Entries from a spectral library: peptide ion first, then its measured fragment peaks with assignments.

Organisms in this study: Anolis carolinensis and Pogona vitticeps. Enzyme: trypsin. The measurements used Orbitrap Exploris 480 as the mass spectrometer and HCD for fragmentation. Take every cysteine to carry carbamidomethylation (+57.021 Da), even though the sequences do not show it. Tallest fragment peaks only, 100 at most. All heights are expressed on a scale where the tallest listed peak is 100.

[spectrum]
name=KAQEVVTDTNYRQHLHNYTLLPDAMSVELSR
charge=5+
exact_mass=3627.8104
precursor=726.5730
- 110.072  5 immonium H
- 120.082  4
- 127.087  9
- 129.103  21
- 136.077  5 immonium Y
- 159.114  10 internal SV-CO
- 171.077  3
- 175.119  9 y1
- 185.093  5 internal PD-CO
- 187.108  10 internal SV
- 213.088  34 internal PD
- 226.110  3
- 238.120  5
- 245.126  3 y2-NH3
- 262.152  8 y2
- 284.125  32 internal PDA
- 302.177  5 y5(2+)
- 375.237  23 y3
- 411.214  6 y7(2+)
- 486.268  4 y4-H2O
- 502.202  4 internal PDAMS
- 504.279  68 y4
- 543.768  4 b10(2+)
- 552.775  19 y10(2+)
- 603.348  44 y5
- 652.343  4
- 672.362  5 y6-H2O
- 679.015  9 b17(3+)
- 690.379  100 y6
- 703.365  3 b12(2+)
- 704.360  6
- 711.877  3
- 712.378  5
- 715.353  4
- 717.363  4
- 718.350  4
- 722.020  4
- 722.385  4
- 723.171  3 prec-NH3(5+)
- 724.028  5
- 724.374  7
- 733.364  18 b18(3+)
- 737.869  3
- 740.371  3
- 752.378  7
- 755.382  3
- 755.706  5
- 757.883  4
- 758.048  5
- 761.044  54
- 767.047  38 b19(3+)
- 776.361  3
- 789.411  9 y14-NH3(2+)
- 790.728  6
- 795.410  16
- 798.745  38
- 799.718  10
- 803.411  6 y7-H2O
- 804.748  60 b20(3+)
- 821.421  25 y7
- 828.102  5
- 828.418  4
- 832.907  4
- 833.106  12
- 835.914  4 b14(2+)
- 836.424  6
- 839.431  3
- 842.444  74 b21(3+)
- 868.432  4
- 871.449  6 b8
- 874.443  4 y8-H2O
- 892.462  25 y8
- 913.132  46 b23(3+)
- 922.471  3
- 927.808  4
- 936.811  23 b24(3+)
- 960.989  6 b16(2+)
- 961.491  8 b16(2+) iso1
- 997.820  4
- 1003.503  11
- 1007.489  12 y9
- 1009.512  3 b26(3+)
- 1018.015  3 b17(2+)
- 1086.524  6
- 1094.599  3
- 1099.550  6 b18(2+)
- 1104.549  10 y10
- 1128.053  3
- 1141.063  7 b19-H2O(2+)
- 1142.052  3
- 1150.076  3 b19(2+)
- 1193.132  5
- 1197.623  3 b20-H2O(2+)
- 1198.108  5 b20-NH3(2+)
- 1206.617  11 b20(2+)
- 1207.101  10
- 1254.643  3 b21-NH3(2+)
- 1263.153  23 b21(2+)
- 1305.152  3
- 1405.700  3 b12
Assignment confidence: high